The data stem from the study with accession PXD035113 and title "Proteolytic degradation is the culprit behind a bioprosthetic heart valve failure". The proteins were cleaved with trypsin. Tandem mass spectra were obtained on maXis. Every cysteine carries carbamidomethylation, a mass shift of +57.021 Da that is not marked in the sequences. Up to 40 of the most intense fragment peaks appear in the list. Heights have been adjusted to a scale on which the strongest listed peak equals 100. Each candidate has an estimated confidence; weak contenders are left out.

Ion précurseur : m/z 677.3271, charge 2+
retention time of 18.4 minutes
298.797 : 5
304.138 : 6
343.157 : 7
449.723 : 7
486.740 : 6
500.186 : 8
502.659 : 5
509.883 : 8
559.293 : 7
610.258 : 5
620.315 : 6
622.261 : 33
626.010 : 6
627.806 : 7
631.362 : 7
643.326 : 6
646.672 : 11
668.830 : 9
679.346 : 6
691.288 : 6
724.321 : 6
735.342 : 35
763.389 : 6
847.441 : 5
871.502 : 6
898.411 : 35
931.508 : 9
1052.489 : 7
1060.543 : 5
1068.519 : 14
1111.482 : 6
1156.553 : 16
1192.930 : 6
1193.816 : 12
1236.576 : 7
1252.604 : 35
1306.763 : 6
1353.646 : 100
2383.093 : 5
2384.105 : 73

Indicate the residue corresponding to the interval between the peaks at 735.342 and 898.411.
Gap 163.069: tyrosine (Y), residue mass 163.063.

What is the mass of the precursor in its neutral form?
Using (m/z − 1.00728) × 2, the mass is 1352.640 Da.

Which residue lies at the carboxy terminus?
Arginine (R)

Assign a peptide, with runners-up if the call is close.
TPSGLYLGTCER (99%)

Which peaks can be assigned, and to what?
1353.646 prec; 735.342 y6; 1252.604 y11; 898.411 y7; 622.261 y5; 1068.519 y9; 343.157 b4